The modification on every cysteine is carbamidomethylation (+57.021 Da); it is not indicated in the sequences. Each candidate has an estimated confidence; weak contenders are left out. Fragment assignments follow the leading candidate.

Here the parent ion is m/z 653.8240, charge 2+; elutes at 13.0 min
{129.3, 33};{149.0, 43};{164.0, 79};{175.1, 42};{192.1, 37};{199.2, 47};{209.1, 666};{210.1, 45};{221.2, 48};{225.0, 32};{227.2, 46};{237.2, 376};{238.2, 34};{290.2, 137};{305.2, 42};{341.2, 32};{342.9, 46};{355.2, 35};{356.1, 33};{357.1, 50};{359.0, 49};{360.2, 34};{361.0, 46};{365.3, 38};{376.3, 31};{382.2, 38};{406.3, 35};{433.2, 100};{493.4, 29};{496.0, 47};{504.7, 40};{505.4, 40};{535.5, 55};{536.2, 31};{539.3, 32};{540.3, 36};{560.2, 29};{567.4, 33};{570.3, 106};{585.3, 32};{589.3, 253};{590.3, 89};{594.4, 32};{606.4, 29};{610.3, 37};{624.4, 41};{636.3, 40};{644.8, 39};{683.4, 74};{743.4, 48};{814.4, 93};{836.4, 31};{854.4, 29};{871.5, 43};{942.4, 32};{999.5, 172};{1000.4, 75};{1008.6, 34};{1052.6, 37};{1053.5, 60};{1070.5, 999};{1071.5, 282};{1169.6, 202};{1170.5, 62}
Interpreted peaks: 1070.5: y11, 209.1: a2, 237.2: b2, 1071.5: y11 M+1, 1169.6: y12, 999.5: y10, 290.2: b3-H2O, 570.3: y6, 433.2: y5, 814.4: y8, 1000.4: y10 M+1, 683.4: y7, 1170.5: y12 M+1, 1053.5: y11-NH3, 175.1: y1, 624.4: b6, 365.3: b4, 1052.6: y11-H2O, 942.4: y9, 585.3: y12^2, 376.3: y4, 493.4: b5
Best match: HVAGQMLHGGGSR
Conf.: confident, 99%
Competing matches: n/a
PTMs: none
Calculated mass: 1305.6360 Da
Matched intensity: 66%
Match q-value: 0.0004
Protein: Carnitine O-acetyltransferase (CRAT, P43155)
Location: 303-315
Taxon: Homo sapiens
Cleavage: one end was not made by the enzyme
Order taken from the database: G10-S12

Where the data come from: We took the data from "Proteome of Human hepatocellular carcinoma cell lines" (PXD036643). This sample is of Homo sapiens origin. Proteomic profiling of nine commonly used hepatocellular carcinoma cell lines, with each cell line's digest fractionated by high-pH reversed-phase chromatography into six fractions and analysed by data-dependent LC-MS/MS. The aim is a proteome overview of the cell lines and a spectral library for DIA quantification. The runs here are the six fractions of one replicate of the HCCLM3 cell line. Peptides were produced with trypsin as the protease. Spectra were acquired by HCD fragmentation; the instrument was Q Exactive HF. Fragment masses are of low resolution, good to about 0.5 m/z.